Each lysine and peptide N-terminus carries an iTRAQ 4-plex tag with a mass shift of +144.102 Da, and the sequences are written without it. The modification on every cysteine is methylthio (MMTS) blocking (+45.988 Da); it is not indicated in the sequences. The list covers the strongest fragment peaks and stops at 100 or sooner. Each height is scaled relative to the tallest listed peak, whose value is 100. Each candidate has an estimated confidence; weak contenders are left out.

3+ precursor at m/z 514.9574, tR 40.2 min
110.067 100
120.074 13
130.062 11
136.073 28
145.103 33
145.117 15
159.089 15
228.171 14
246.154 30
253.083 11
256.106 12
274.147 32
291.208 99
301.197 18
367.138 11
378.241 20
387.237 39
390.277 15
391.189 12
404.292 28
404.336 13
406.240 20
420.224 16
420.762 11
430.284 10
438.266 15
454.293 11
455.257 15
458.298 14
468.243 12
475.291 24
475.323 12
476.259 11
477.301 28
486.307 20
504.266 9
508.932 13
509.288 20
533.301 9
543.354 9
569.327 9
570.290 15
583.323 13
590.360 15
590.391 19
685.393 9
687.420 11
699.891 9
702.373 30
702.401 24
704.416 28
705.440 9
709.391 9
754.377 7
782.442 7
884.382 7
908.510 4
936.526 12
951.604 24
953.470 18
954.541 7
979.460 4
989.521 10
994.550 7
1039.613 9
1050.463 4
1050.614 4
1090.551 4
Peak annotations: 291.208 (y1 +K); 404.292 (y2 +L); 704.416 (y4 +NW); 274.147 (b1 +E); 387.237 (b2 +L); 486.307 (b3 +V); 702.373 (b5 +TD); 420.224 (b6++ +H); 953.470 (b7 +N); 570.290 (b8++ +W); 569.327 (b4-H2O); 468.243 (b7-H2O++); 246.154 (a1); 458.298 (a3); 509.288 (prec-NH3+++); 159.089 (immonium W)
Hits:
1) ELVTDHNWLK 99%
Precursor error: +3.8 ppm; Explained intensity: 36%; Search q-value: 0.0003

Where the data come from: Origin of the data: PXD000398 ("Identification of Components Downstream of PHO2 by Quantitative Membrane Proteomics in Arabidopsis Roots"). Origin (species): Arabidopsis thaliana. Experimental condition: material: root; fraction: SCX fraction 48. Digestion of the proteins employed trypsin. Data acquired on TripleTOF 5600.